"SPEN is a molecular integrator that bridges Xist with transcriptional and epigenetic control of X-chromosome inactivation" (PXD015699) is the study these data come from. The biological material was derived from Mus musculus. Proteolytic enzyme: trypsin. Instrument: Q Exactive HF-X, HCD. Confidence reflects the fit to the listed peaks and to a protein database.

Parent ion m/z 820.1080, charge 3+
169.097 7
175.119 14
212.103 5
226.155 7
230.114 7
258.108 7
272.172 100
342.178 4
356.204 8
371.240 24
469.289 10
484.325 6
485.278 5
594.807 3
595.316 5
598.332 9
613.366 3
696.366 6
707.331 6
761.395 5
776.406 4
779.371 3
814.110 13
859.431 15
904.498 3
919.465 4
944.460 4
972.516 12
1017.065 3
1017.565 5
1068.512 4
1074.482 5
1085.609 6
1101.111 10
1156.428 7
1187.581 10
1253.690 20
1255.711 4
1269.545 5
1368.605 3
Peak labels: 175.119 y1 +R; 595.316 y5; 696.366 y6 +T; 859.431 y7 +Y; 972.516 y8 +L; 1085.609 y9 +I; 1253.690 y11 +PA; 904.498 y16^2; 1017.065 y18^2 +PK; 1101.111 y20^2 +PA; 258.108 b2 +QE; 594.807 b11-17^2; 230.114 a2; 814.110 parent-18^3; 1017.565 y18^2+i
Peptide: QEPAPKPNNKTPAILYTYSGLR
Confidence: 0.90
Alternatives: none
PTMs: none | Chemical formula: C111H176N30O33 | Monoisotopic mass: 2457.3016 Da | Backbone bonds with an ion: 10 of 21 | Protein match: Cleavage and polyadenylation specificity factor subunit 7 (Cpsf7, Q8BTV2) | Location: 57-78 | Precursor neutral mass: 2457.302 Da